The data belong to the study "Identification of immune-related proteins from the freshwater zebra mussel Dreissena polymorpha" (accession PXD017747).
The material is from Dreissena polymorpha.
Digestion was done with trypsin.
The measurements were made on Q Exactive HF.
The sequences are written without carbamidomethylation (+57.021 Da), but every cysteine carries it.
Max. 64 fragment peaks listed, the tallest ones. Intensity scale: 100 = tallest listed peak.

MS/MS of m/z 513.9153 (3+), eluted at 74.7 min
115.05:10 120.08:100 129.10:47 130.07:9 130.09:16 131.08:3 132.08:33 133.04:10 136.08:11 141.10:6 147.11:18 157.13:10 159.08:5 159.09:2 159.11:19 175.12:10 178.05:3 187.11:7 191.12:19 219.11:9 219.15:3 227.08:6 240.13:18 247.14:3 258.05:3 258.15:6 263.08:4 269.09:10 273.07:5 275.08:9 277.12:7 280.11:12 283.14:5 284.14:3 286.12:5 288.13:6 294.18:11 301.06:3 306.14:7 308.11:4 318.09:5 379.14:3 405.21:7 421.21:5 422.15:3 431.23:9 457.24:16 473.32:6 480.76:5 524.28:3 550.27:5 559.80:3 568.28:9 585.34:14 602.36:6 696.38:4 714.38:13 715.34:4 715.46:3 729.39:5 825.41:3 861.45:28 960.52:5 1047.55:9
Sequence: NCFASVFEKYFK (very high)
Elemental formula: C73H102N16O19S | Monoisotopic mass: 1538.7228 Da | Error: +0.8 ppm | Bonds covered: 10 of 11 | Protein: Arp2/3 complex 34 kDa subunit (DPMN_062582, A0A9D4C9Z3) | Residues: 119-130 | Protein's organism: Dreissena polymorpha | Observed mass: 1538.724 Da
Fragment annotation: imm F 120.08, y_1-H2O+ 129.10, y_1-NH3+ 130.09, internal-AS-CO 131.08, imm C(cam) 133.04, imm Y 136.08, y_1+ 147.11, internal-AS 159.08, internal-SV-CO 159.11, internal-SV 187.11, internal-FA-CO 191.12, internal-FA 219.11, internal-VF-CO 219.15, internal-EK-H2O 240.13, internal-VF 247.14, b_2-NH3+ 258.05, internal-EK 258.15, b_2+ 275.08, internal-FE 277.12, internal-CF-CO 280.11, internal-FAS-H2O 288.13, y_2+ 294.18, internal-FAS 306.14, internal-CF 308.11, internal-CFA 379.14, internal-FEK 405.21, internal-EKY 421.21, b_3+ 422.15, y_6++ 431.23, y_3+ 457.24, y_7++ 480.76, y_8++ 524.28, y_9++ 559.80, internal-FEKY 568.28, y_4+ 585.34, y_5-H2O+ 696.38, y_5+ 714.38, y_6+ 861.45, y_7+ 960.52, y_8+ 1047.55